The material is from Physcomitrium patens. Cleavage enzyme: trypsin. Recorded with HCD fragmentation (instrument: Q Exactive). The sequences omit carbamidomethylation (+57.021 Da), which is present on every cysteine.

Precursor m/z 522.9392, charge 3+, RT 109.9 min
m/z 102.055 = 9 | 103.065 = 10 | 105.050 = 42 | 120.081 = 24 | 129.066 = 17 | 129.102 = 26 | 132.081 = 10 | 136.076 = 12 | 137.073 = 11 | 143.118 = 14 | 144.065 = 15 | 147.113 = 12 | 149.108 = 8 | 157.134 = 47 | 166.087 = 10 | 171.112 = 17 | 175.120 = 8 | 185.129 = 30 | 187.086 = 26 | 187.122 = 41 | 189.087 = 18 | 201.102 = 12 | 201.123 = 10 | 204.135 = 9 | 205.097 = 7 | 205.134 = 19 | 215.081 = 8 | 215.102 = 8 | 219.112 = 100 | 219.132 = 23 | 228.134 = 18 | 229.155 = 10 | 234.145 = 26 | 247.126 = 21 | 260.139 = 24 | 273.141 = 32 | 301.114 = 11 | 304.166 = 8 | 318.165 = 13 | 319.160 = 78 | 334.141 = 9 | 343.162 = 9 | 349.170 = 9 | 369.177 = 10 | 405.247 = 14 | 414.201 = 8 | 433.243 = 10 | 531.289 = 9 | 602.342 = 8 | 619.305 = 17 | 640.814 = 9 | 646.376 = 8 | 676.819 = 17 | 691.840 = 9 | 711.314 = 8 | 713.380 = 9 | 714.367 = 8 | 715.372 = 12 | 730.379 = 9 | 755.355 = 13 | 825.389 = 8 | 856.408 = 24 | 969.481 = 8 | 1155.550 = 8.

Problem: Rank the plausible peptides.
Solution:
* LALNDALTYDKDSK, near certain, 99%

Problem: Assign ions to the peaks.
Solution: 147.113 y1; 234.145 y2; 349.170 y3; 755.355 y6; 856.408 y7; 969.481 y8; 1155.550 y10; 691.840 y12++; 185.129 b2; 129.102 y1-H2O; 166.087 y3-H2O++; 369.177 y6-H2O++; 157.134 a2; 136.076 immonium Y